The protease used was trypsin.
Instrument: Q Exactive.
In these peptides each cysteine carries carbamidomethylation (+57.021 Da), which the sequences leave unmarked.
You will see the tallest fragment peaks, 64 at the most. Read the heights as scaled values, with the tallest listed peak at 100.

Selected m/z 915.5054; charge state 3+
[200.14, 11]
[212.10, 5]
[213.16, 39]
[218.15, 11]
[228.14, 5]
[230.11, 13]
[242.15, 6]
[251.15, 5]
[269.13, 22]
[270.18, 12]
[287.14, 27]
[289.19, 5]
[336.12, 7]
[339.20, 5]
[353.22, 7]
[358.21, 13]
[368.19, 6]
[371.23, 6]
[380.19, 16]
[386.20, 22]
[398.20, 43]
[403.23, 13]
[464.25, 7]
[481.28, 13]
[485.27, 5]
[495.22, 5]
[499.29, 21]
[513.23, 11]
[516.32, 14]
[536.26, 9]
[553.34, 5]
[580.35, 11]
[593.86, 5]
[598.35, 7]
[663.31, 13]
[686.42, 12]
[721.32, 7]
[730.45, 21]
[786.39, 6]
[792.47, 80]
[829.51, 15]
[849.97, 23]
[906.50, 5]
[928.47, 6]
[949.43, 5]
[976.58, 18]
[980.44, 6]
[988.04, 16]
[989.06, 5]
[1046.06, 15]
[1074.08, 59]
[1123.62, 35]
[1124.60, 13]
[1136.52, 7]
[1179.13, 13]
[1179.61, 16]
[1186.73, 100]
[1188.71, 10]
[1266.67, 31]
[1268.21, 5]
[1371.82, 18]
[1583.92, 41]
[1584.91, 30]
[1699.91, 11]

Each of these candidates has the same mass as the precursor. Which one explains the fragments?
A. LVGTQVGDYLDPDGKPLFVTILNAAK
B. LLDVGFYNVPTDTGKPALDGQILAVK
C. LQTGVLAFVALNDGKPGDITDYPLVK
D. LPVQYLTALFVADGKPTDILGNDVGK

A. b and y ions with a match: 23 for A, 0 for B, 3 for C and 0 for D.

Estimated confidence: almost certain, 99%
Annotation: 200.14: y2-H2O, 212.10: int. TQ-H2O, 213.16: b2, 218.15: y2, 228.14: int. QV, 230.11: int. TQ, 269.13: int. GTQ-H2O, 270.18: b3, 287.14: int. GTQ, 289.19: y3, 336.12: int. GDY, 353.22: b4-H2O, 358.21: int. PLF, 371.23: b4, 386.20: y4-NH3, 398.20: int. PDGK, 403.23: y4, 481.28: b5-H2O, 499.29: b5, 516.32: y5, 580.35: b6-H2O, 593.86: y11++, 598.35: b6, 686.42: y13++, 730.45: y7, 792.47: y15++, 829.51: y8, 849.97: y16++, 976.58: y9, 988.04: y18++, 1074.08: y20++, 1123.62: y21++, 1179.13: y22-NH3++, 1186.73: y11, 1266.67: y24++, 1371.82: y13, 1583.92: y15